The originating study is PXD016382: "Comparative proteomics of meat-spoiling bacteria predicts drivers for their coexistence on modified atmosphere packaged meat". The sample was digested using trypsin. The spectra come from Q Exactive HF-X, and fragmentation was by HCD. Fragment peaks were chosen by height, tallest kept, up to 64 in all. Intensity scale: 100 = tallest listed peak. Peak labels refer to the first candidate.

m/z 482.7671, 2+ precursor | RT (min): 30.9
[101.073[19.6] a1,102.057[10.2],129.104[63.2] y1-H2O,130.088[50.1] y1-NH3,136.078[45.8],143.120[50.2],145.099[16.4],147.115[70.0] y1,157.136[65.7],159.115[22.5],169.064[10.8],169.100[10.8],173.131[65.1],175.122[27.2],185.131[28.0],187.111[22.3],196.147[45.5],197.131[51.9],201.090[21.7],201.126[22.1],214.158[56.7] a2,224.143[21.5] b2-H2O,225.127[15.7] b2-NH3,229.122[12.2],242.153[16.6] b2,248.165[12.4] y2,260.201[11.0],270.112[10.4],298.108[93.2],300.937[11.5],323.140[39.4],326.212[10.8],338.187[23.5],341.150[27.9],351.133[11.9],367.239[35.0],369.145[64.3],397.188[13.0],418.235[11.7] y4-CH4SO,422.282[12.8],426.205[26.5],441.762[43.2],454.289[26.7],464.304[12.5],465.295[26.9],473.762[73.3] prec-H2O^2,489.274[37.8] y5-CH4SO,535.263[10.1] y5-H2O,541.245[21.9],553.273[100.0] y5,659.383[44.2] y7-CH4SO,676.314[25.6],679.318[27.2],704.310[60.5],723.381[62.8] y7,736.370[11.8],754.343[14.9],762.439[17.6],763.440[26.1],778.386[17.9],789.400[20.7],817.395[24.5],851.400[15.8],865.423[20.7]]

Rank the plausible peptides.
QLGIASM[Oxidation]TK - 99%

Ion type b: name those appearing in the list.
b2.

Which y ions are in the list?
y1, y2, y5 and y7.

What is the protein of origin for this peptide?
serine-type D-Ala-D-Ala carboxypeptidase (RAK27_15080, A0AAW9K5Y1, Carnobacterium maltaromaticum), residues 63 to 71; number of other genes with the same peptide: 2.